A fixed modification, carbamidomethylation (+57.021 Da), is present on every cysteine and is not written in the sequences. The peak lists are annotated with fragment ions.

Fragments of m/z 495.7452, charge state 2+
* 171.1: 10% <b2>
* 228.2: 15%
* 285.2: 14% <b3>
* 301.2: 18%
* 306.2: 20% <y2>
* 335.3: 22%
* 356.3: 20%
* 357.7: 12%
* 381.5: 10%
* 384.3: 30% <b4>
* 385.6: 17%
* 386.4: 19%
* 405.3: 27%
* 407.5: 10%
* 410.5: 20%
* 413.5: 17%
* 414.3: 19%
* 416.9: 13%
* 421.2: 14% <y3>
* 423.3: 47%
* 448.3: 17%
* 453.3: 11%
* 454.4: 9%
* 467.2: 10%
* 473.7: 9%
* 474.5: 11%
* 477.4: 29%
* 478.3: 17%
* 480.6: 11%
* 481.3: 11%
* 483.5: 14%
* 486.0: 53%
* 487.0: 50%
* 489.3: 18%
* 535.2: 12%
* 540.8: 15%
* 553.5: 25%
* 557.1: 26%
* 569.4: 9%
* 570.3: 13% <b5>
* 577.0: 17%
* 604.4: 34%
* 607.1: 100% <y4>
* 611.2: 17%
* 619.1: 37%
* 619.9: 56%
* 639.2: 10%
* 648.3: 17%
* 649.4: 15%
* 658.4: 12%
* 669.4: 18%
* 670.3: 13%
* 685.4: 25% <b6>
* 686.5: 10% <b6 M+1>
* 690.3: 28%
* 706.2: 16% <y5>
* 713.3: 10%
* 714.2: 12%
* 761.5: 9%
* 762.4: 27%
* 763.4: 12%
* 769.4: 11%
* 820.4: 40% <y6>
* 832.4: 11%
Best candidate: VANVWDMR (0.99)
Formula: C43H67N13O12S | Calculated monoisotopic mass: 989.4753 Da | Matched intensity: 22% | Cleavages seen: 5 of 7 | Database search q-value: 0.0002 | Order taken from the database: V1-A2, M7-R8

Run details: Sample species: Magallana gigas. Sample conditions: material: gill mitochondria; extract: phosphoprotein-enriched mitochondrial proteins. Enzyme used for proteolysis: trypsin. Low-resolution MS/MS; allow 0.5 m/z on fragment masses.